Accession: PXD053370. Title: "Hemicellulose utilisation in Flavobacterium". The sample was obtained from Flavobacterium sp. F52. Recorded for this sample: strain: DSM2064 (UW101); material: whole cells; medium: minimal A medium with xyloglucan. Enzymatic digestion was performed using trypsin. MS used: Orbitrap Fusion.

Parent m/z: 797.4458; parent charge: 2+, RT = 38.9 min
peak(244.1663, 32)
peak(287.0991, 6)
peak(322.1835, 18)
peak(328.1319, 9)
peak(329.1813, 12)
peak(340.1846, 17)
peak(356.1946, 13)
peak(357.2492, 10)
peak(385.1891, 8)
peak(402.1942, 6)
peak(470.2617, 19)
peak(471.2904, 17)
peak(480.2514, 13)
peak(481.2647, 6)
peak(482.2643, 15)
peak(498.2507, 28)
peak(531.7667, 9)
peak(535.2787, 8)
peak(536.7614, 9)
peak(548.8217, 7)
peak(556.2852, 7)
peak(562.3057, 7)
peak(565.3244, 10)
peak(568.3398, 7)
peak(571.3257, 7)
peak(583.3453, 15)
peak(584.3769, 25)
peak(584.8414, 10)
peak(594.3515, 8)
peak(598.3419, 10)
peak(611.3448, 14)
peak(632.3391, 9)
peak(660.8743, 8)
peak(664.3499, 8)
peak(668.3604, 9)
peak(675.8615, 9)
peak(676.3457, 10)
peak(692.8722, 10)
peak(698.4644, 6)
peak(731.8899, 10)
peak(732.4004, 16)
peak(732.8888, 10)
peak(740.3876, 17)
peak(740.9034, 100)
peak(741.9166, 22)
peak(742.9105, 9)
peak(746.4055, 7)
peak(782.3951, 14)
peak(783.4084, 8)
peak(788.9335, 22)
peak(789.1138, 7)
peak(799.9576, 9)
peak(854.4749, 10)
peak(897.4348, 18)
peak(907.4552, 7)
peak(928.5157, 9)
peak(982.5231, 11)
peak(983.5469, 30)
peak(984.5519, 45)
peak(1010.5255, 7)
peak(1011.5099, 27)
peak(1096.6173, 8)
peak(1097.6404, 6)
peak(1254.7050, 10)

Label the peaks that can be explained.
244.1663 y2 +PK | 357.2492 y3 +I | 471.2904 y4 +N | 584.3769 y5 +I | 983.5469 y9 | 1096.6173 y10 +L | 548.8217 y10^2+ | 1254.7050 y12 +SA | 740.9034 y14^2+ +PE | 340.1846 b3 +LPE | 498.2507 b5 +SA | 611.3448 b6 +L | 668.3604 b7 +G | 782.3951 b8 +N | 897.4348 b9 +D | 1010.5255 b10 +I | 731.8899 y14-H2O^2+ | 732.4004 y14-NH3^2+ | 480.2514 b5-H2O | 470.2617 a5 | 583.3453 a6 | 982.5231 a10 | 788.9335 p-NH3^2+ | 287.0991 internal GND | 329.1813 internal SALG | 356.1946 internal ALGN

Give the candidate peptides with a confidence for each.
LPESALGNDIINIPK
Match confidence: near certain, 99%